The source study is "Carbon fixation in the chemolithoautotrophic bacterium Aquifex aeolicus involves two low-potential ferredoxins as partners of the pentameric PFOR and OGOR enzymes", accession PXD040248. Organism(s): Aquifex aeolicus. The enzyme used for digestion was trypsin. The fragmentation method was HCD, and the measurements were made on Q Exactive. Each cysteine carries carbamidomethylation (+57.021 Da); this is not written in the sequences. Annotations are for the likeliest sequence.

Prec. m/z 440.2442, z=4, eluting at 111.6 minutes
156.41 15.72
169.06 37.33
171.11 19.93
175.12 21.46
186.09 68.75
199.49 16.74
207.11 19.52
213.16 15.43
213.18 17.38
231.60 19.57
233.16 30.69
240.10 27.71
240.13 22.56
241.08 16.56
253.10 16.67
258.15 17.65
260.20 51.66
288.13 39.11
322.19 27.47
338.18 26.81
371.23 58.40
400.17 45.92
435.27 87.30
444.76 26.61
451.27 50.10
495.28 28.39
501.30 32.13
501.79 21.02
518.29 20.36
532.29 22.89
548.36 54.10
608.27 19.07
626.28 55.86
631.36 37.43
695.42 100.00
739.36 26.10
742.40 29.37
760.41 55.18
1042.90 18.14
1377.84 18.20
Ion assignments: 240.10 b(2)-H2O | 241.08 b(2)-NH3 | 260.20 y(2) | 371.23 y(3)-H2O | 444.76 y(7) 2+ | 501.30 y(8) 2+ | 518.29 y(4) | 626.28 b(5)-H2O | 631.36 y(5) | 739.36 b(6)-H2O | 742.40 y(6)-H2O | 760.41 y(6)
Rank 1: EQEKEIIKELEELK
Conf.: 90%
Also possible: none
Modifications: none
Elemental formula: C77H132N18O28
Backbone bonds with an ion: 6 of 13
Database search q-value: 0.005
Protein: Uncharacterized protein (aq_199, O66578)
Position in protein: 294-307
Organism: Aquifex aeolicus
Order not fixed by the main ion series: E1-I6, L13-K14